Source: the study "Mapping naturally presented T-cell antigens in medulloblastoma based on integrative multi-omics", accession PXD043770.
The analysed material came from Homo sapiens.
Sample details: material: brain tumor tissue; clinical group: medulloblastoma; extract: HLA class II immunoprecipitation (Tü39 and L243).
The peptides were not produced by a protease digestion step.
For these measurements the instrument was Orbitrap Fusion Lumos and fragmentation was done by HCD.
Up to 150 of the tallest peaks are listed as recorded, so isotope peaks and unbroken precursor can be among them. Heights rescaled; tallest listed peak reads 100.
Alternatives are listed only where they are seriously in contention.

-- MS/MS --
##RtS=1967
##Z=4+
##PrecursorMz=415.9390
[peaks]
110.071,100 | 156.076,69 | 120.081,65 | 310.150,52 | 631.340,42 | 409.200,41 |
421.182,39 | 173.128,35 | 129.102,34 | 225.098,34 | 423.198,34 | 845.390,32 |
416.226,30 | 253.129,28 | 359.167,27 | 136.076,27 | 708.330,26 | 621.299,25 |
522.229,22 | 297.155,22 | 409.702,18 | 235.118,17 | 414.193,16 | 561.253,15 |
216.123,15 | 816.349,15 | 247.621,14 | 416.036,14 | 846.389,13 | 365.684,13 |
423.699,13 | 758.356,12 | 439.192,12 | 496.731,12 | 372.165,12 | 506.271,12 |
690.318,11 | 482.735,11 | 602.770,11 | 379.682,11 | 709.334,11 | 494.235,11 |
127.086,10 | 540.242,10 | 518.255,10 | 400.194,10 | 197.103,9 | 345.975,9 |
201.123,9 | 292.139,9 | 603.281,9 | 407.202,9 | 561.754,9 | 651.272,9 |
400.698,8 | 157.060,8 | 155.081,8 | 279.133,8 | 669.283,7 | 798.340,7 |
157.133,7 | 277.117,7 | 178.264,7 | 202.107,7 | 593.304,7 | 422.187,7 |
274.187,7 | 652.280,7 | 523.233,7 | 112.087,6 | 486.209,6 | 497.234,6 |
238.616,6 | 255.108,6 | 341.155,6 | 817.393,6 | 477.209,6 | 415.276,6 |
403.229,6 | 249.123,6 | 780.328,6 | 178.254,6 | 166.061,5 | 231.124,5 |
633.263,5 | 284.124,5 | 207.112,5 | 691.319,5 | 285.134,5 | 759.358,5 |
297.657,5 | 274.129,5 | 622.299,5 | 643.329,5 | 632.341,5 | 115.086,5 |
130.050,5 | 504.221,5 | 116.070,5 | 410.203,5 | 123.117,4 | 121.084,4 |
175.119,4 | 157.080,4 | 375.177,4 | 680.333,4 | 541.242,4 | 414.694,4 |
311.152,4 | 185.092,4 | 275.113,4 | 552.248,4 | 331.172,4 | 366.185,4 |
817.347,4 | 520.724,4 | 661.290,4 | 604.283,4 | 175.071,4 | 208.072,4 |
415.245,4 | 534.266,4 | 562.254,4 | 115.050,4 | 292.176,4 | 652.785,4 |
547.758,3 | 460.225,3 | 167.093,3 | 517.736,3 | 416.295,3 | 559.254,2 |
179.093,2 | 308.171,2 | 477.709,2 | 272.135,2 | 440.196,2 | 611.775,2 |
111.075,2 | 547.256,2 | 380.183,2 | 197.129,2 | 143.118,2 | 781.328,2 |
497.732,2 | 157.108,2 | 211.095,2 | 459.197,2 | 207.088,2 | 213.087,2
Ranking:
#1 SDRYVSHFETEGPH, 0.99
PTMs: none; Monoisotopic mass: 1659.7277 Da; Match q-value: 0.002; Precursor neutral mass: 1659.727 Da
Fragment ions: 110.071 [immonium H], 111.075 [immonium H M+1], 112.087 [immonium R-NH3], 120.081 [immonium F], 121.084 [immonium F M+1], 127.086 [internal-GP-CO], 136.076 [immonium Y], 155.081 [internal-GP], 156.076 [y1], 157.080 [y1 M+1], 175.071 [a2], 197.103 [internal-SH-CO], 207.088 [internal-SH-H2O], 211.095 [y4-H2O++], 225.098 [internal-SH], 235.118 [y2-H2O], 249.123 [internal-FE-CO], 253.129 [y2], 272.135 [internal-DR], 277.117 [internal-FE], 284.124 [internal-EGP], 285.134 [internal-HF], 292.139 [y3-H2O], 310.150 [y3], 311.152 [y3 M+1], 331.172 [a3], 341.155 [b3-H2O], 359.167 [b3], 372.165 [internal-SHF], 414.193 [b7-H2O++], 414.694 [b7-H2O++ M+1], 421.182 [y4-H2O], 422.187 [y4-H2O M+1], 423.198 [b7++], 423.699 [b7++ M+1], 439.192 [y4], 440.196 [y4 M+1], 477.209 [y8++], 477.709 [y8++ M+1], 494.235 [a4], 496.731 [b8++], 497.234 [b8++ M+1], 497.732 [b8++ M+2], 504.221 [b4-H2O], 506.271 [internal-RYVS], 520.724 [y9++], 522.229 [b4], 523.233 [b4 M+1], 534.266 [internal-DRYV], 540.242 [y5], 541.242 [y5 M+1], 552.248 [b9-H2O++], 561.253 [b9++], 561.754 [b9++ M+1], 562.254 [b9++ M+2], 593.304 [a5], 602.770 [b10-H2O++], 611.775 [b10++], 621.299 [b5], 622.299 [b5 M+1], 651.272 [y6-H2O], 652.280 [y6-H2O M+1], 669.283 [y6], 680.333 [a6], 690.318 [b6-H2O], 691.319 [b6-H2O M+1], 708.330 [b6], 709.334 [b6 M+1], 798.340 [y7-H2O], 816.349 [y7], 817.347 [y7 M+1], 817.393 [a7], 845.390 [b7], 846.389 [b7 M+1]